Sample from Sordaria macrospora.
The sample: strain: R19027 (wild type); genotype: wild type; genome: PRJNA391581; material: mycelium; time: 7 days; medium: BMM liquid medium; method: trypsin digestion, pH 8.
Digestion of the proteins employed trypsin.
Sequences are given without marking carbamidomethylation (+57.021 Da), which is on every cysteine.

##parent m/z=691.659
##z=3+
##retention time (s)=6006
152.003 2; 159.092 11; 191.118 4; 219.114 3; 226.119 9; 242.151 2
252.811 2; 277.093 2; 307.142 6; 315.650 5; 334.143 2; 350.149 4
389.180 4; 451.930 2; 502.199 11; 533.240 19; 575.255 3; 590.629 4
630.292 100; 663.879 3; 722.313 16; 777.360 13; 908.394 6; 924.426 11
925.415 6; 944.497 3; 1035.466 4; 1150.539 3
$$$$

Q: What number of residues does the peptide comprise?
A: Its length is 16 residues.

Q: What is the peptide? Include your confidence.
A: FADPQYWLQFFPPECK
Estimated confidence: 99%
Could also be: n/a

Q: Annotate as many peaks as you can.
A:
ion	m/z
y2	307.14
y4	533.24
y5	630.29
y5^2+	315.65
y6	777.36
y6^2+	389.18
y7	924.43
b2	219.11
b3	334.14
b6	722.31
b7	908.39
y8-NH3	1035.47
a2	191.12
internal PQ	226.12
internal LQ	242.15
internal YW	350.15
imm W	159.09

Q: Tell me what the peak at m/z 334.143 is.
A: The annotation at m/z 334.143 is b3, which stands for the first 3 residues (FAD), charge 1+.